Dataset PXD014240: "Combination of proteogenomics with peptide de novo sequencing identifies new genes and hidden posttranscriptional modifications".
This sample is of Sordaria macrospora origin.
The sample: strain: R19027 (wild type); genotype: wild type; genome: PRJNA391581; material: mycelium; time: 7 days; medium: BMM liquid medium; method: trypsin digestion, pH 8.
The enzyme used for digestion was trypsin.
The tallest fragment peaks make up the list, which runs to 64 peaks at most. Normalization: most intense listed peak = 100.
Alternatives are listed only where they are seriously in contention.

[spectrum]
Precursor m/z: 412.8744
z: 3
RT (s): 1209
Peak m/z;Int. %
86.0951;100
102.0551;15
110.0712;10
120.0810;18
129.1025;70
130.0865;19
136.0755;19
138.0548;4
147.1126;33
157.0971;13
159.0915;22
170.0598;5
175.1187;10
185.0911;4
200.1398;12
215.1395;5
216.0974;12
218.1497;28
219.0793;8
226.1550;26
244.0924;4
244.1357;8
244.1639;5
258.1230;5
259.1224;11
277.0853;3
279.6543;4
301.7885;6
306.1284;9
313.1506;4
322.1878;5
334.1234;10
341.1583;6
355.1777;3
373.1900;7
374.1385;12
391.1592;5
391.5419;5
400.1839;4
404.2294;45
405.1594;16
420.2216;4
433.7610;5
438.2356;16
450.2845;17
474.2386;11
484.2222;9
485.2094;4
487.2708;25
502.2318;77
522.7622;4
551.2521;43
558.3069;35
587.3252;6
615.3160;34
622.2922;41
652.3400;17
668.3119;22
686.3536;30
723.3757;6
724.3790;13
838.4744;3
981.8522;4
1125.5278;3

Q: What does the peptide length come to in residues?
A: Length: 10 residues.

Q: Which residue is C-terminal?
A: The residue is lysine (K).

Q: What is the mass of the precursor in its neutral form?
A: 1235.601 Da, found by subtracting 1.00728 from the m/z and multiplying the difference by 3.

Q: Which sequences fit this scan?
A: KPM[Oxidation]ELAM[Oxidation]WAK, firm

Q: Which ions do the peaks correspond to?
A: immonium L/I = 86.0951; immonium E = 102.0551; y1-18 = 129.1025; y1-17 = 130.0865; y1 = 147.1126; immonium W = 159.0915; y2-18 = 200.1398; y2 = 218.1497; internal AM[Oxidation] = 219.0793; b2 = 226.1550; internal WA = 258.1230; internal M[Oxidation]E = 277.0853; internal M[Oxidation]W-28 = 306.1284; internal M[Oxidation]W = 334.1234; b3-18 = 355.1777; b3 = 373.1900; internal PM[Oxidation]E = 374.1385; precursor-64^3 = 391.5419; y3 = 404.2294; internal AM[Oxidation]W = 405.1594; b4-64 = 438.2356; a4 = 474.2386; b4-18 = 484.2222; b4-17 = 485.2094; b4 = 502.2318; y5-64 = 558.3069; a5 = 587.3252; b5 = 615.3160; b6 = 686.3536
Another precursor seems to contribute: SPTNIASDFRK (3+), giving b2 = 185.0911; b4 = 400.1839; y3 = 450.2845; y5 = 652.3400; y6 = 723.3757